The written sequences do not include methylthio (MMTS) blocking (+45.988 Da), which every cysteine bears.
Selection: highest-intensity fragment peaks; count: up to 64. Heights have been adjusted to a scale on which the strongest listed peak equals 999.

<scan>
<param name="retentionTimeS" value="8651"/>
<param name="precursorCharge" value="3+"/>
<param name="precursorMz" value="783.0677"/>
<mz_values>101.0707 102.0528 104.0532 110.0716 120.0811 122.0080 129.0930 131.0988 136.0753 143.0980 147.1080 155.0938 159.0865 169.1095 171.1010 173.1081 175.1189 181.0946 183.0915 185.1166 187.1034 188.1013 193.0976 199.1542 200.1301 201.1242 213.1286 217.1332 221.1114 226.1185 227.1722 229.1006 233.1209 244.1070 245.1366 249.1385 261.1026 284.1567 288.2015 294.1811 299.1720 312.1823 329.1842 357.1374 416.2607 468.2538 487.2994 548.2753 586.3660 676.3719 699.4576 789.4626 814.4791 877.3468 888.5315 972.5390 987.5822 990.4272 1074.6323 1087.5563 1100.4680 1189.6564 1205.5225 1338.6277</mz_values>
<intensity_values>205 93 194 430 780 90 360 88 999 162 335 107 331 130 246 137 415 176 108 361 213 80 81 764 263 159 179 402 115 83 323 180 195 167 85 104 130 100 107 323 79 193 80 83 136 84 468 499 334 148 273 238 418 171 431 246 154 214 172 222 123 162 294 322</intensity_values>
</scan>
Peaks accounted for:
175.1189 y1 +R
288.2015 y2 +L
416.2607 y3 +Q
487.2994 y4 +A
586.3660 y5 +V
699.4576 y6 +L
814.4791 y7 +D
972.5390 y9 +SA
1087.5563 y10 +D
245.1366 b2 +MI
217.1332 a2
299.1720 int(VAQ)
101.0707 Imm-Q
104.0532 Imm-M
136.0753 Imm-Y
Plausible peptides:
1. MIPTIIADNAGYDSADLVAQLR, 0.90
Modifications: none
Elemental formula: C102H167N27O34S
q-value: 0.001
Taxon: Gallus gallus
Precursor neutral mass: 2346.181 Da
Residues whose order the peaks leave open: M1-I2, P3-Y12, S14-A15

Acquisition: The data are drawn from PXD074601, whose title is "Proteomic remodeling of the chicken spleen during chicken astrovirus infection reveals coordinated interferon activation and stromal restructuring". The sample originates from Gallus gallus. Recorded for this sample: strain: specific-pathogen-free White Leghorn; material: spleen; time: 4 days post-infection. Protein cleavage by trypsin. Note that the instrument was Q Exactive.